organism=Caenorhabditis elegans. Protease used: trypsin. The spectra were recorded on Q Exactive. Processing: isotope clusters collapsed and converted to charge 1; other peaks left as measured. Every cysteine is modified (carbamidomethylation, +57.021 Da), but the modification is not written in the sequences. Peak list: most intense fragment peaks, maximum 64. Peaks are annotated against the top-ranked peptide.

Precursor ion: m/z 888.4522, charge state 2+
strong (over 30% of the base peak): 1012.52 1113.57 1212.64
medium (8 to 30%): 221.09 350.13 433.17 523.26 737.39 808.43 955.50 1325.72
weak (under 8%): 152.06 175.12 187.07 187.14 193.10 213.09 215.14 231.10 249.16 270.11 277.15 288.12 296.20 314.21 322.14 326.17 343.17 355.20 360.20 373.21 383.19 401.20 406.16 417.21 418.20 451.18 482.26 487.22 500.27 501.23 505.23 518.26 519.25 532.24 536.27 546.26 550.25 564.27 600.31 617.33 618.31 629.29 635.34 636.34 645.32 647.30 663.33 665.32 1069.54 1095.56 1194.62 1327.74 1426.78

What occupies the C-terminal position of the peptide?
Arginine (R)

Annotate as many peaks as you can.
175.12 (y1) | 187.07 (int GE) | 187.14 (int TL-CO) | 193.10 (a2) | 213.09 (int ET-H2O) | 215.14 (int TL) | 221.09 (b2) | 231.10 (int ET) | 249.16 (int IY-CO) | 270.11 (int GET-H2O) | 277.15 (int IY) | 288.12 (int GET) | 296.20 (int TLV-H2O) | 314.21 (int TLV) | 322.14 (a3) | 343.17 (y3-NH3) | 350.13 (b3) | 360.20 (y3) | 401.20 (int GETL) | 433.17 (b4-H2O) | 451.18 (b4) | 523.26 (y4) | 536.27 (a5) | 546.26 (b5-H2O) | 564.27 (b5) | 635.34 (a6) | 636.34 (y5) | 645.32 (b6-H2O) | 663.33 (b6) | 737.39 (y6) | 808.43 (y7) | 955.50 (y8) | 1012.52 (y9) | 1095.56 (y10-H2O) | 1113.57 (y10) | 1194.62 (y11-H2O) | 1212.64 (y11) | 1325.72 (y12) | 1426.78 (y13)

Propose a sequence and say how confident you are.
YGETLVTGFATIYGQR, 0.99

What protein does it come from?
Probable methylcrotonoyl-CoA carboxylase beta chain, mitochondrial (mccc-2, P34385), residues 396 to 411.

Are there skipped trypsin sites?
No.